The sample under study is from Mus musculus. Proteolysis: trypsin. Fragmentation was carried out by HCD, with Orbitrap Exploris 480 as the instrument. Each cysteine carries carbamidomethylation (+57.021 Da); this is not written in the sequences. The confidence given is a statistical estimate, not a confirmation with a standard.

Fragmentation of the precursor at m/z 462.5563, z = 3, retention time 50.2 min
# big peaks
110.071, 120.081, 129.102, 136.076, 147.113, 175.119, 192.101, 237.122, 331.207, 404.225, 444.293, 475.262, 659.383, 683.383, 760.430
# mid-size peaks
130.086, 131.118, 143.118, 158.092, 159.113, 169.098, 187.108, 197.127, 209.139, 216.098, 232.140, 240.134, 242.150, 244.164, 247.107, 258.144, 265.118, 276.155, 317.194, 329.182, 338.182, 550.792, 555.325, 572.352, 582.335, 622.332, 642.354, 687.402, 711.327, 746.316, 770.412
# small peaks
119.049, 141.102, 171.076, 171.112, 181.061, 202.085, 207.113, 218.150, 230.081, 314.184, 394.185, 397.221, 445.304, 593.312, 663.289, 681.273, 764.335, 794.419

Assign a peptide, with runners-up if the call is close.
1. NAAHGPDTFASAAR (prob. 0.99)

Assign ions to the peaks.
mz,ion
175.119,y1
317.194,y3
404.225,y4
475.262,y5
622.332,y6
394.185,b4
663.289,b7
764.335,b8
746.316,b8-H2O
158.092,a2
110.071,imm. H
120.081,imm. F
Likely co-fragmented peptide: YTSQIVGR [z=2] - y2 232.140, b2 265.118, y3 331.207, y4 444.293, y5 572.352, y6 659.383, y7 760.430